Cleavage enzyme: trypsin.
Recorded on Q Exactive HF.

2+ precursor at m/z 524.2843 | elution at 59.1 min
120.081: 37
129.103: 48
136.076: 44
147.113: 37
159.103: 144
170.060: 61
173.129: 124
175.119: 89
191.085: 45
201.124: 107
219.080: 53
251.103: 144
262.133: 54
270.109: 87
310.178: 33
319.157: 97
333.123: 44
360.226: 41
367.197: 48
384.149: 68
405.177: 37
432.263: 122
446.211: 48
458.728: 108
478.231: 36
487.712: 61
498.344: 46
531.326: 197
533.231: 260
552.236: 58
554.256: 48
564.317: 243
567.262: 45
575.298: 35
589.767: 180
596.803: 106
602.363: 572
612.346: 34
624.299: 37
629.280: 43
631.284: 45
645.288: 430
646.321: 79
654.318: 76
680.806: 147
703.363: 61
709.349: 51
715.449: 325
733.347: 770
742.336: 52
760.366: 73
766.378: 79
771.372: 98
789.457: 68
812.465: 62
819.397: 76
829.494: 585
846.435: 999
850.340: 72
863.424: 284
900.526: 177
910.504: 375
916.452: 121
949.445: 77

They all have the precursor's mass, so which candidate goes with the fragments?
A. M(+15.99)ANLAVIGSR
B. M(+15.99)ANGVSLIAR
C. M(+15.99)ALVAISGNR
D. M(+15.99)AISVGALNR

The answer is A.

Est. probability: 0.99
Fragment matches: y1+ (175.119) | a2+ (191.085) | b2+ (219.080) | b3+ (333.123) | y4+ (432.263) | b4+ (446.211) | y5+ (531.326) | y6+ (602.363) | y7+ (715.449) | y8-NH3+ (812.465) | y8+ (829.494) | y9+ (900.526)